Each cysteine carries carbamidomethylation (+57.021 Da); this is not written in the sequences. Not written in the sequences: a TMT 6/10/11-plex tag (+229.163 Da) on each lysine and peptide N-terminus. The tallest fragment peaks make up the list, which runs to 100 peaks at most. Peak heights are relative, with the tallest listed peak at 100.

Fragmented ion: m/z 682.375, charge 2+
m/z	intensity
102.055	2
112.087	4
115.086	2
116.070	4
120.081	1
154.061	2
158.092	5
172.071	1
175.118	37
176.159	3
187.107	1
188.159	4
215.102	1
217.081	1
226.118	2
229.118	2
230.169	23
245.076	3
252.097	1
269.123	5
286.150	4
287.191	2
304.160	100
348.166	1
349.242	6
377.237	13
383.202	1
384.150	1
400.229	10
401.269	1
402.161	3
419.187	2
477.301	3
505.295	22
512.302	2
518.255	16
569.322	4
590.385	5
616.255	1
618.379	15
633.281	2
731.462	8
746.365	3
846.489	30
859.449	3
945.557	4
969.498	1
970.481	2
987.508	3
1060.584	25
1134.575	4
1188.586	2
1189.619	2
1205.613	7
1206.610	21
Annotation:
* 175.118 = y1
* 304.160 = y2
* 419.187 = y3
* 518.255 = y4
* 633.281 = y5
* 746.365 = y6
* 859.449 = y7
* 987.508 = y8
* 377.237 = b1
* 505.295 = b2
* 618.379 = b3
* 731.462 = b4
* 846.489 = b5
* 945.557 = b6
* 1060.584 = b7
* 1189.619 = b8
* 158.092 = y1-NH3
* 286.150 = y2-H2O
* 402.161 = y3-NH3
* 616.255 = y5-NH3
* 969.498 = y8-H2O
* 970.481 = y8-NH3
* 349.242 = a1
* 477.301 = a2
* 590.385 = a3
* 187.107 = internal DV-CO
* 215.102 = internal DV
* 217.081 = internal DE-CO
* 229.118 = internal LD
* 245.076 = internal DE
* 102.055 = immonium E
* 112.087 = immonium R-NH3
* 120.081 = immonium F
* 230.169 = intact tag
Peptide: FQILDVDER
Estimated probability: 0.99
Modifications: only the fixed ones
Chemical formula: C58[13C]4H99N14[15N]O19
Calculated mass: 1362.7346 Da
Taxon: Nematostella vectensis
Neutral mass: 1362.735 Da
Residues whose order the peaks leave open: none

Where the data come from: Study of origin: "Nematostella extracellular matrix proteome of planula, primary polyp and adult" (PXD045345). Sample from Nematostella vectensis. Recorded for this sample: material: decellularized mesoglea (extracellular matrix). The digesting enzyme was trypsin. Data were collected on Q Exactive.